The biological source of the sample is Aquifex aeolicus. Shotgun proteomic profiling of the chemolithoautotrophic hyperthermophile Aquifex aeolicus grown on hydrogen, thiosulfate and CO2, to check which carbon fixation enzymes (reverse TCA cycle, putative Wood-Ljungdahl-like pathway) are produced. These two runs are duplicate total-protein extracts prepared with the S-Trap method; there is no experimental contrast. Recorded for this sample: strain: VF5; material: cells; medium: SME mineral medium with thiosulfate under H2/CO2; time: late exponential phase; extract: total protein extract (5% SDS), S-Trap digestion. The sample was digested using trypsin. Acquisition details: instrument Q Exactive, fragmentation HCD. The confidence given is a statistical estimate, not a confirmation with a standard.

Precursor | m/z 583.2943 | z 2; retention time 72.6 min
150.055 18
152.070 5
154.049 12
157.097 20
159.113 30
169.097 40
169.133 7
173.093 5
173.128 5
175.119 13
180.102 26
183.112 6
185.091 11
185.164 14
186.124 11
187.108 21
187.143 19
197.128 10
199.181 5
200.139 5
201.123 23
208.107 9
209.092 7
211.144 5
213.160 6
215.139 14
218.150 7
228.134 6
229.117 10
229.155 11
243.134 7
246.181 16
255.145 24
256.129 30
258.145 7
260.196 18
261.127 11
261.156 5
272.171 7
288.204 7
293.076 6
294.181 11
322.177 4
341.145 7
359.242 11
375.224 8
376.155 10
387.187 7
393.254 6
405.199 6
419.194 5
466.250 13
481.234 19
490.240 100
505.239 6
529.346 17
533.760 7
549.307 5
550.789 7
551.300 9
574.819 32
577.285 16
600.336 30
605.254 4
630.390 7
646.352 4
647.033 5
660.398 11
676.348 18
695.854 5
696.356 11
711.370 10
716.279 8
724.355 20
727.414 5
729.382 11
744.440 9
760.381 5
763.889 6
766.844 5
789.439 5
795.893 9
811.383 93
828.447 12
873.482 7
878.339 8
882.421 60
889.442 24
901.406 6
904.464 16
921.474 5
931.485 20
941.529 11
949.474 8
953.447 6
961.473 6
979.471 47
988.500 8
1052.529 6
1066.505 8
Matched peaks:
246.181 → y2
375.224 → y3
577.285 → y5
724.355 → y6
811.383 → y7
882.421 → y8
979.471 → y9
490.240 → y9²⁺
1066.505 → y10
533.760 → y10²⁺
187.108 → b2
229.155 → y2-NH3
481.234 → y9-H2O²⁺
169.097 → b2-H2O
159.113 → a2
256.129 → internal-SPA
605.254 → internal-PASFSD
Peptide candidates:
- VSPASFSDEVK (prob. 90%)
Formula: C51H80N12O19
Error: +6.7 ppm
Share of listed intensity explained: 39%
Bonds covered: 8 of 10
Neutral mass: 1164.574 Da
Residues the ladder does not order: S7-D8, V10-K11